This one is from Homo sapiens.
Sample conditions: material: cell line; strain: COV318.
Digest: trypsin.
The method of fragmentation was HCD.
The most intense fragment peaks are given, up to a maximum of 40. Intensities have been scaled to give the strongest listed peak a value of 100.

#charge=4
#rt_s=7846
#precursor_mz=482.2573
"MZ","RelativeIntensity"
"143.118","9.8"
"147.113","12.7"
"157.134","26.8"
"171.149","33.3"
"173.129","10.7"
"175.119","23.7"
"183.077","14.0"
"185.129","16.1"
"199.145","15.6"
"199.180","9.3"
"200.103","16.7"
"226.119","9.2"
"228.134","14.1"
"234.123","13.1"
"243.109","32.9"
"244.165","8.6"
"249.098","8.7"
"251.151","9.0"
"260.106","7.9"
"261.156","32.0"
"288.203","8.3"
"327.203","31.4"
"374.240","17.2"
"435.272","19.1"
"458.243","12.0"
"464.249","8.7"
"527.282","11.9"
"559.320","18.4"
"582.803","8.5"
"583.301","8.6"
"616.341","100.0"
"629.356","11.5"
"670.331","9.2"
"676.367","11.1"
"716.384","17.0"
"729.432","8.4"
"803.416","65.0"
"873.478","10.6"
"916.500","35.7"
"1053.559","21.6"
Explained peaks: 803.416 is y7, 916.500 is y8, 157.134 is a2, 175.119 is y1, 1053.559 is y9, 435.272 is y3, 716.384 is y6, 185.129 is b2, 527.282 is y9++, 629.356 is y5, 676.367 is y12++, 583.301 is y10-NH3++ 13C, 582.803 is y10-NH3++, 288.203 is y2
Likeliest peptide: IAQN(deam)FGLQHLSSGHFLR - 0.55; else IAQ(deam)NFGLQHLSSGHFLR - 0.35; else IAQNFGLQHLSSGHFLR isolated at M+1 - 0.10
Source protein: Adenylate kinase 4, mitochondrial (AK4, P27144)